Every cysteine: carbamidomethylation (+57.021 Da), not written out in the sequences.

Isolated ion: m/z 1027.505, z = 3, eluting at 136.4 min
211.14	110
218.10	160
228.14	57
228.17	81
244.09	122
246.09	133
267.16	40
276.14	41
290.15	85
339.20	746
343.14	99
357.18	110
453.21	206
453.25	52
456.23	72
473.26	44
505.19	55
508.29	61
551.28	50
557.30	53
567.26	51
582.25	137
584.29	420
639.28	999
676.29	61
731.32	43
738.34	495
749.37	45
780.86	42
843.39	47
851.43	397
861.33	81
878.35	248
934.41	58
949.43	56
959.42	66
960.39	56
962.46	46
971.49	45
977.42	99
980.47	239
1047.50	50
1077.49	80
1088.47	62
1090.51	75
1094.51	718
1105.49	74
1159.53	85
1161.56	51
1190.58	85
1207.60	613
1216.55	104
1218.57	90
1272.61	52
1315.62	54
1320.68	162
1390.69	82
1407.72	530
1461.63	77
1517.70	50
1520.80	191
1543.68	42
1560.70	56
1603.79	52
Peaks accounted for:
  290.15 y2
  453.21 y3
  582.25 y4
  639.28 y5
  738.34 y6
  851.43 y7
  980.47 y8
  1094.51 y9
  1207.60 y10
  1320.68 y11
  1407.72 y12
  1520.80 y13
  246.09 b2
  343.14 b3
  456.23 b4
  584.29 b5
  959.42 b8
  1088.47 b9
  1461.63 b12
  731.32 b12^2
  1560.70 b13
  780.86 b13^2
  962.46 y8-H2O
  1077.49 y9-NH3
  1190.58 y10-NH3
  1390.69 y12-NH3
  567.26 b5-NH3
  1543.68 b13-NH3
  218.10 a2
  211.14 PL internal
  228.14 LN internal
  244.09 NE internal
  339.20 PLQ internal
  357.18 LNE internal
  505.19 PDYE internal
  551.28 PLQPD internal
  676.29 PDYEK(carb) internal
Best hit: NMPLQPDYEK(carb)SDVISILNELVGEYDR - 90%
Modified residues: carbamylation on K10
Calculated mass: 3079.4808 Da
Share of listed intensity explained: 81%
Backbone bonds with an ion: 19 of 25
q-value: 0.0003

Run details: Organism of origin: Methanococcus maripaludis. Protease used: trypsin. Data were collected with HCD fragmentation on Q Exactive.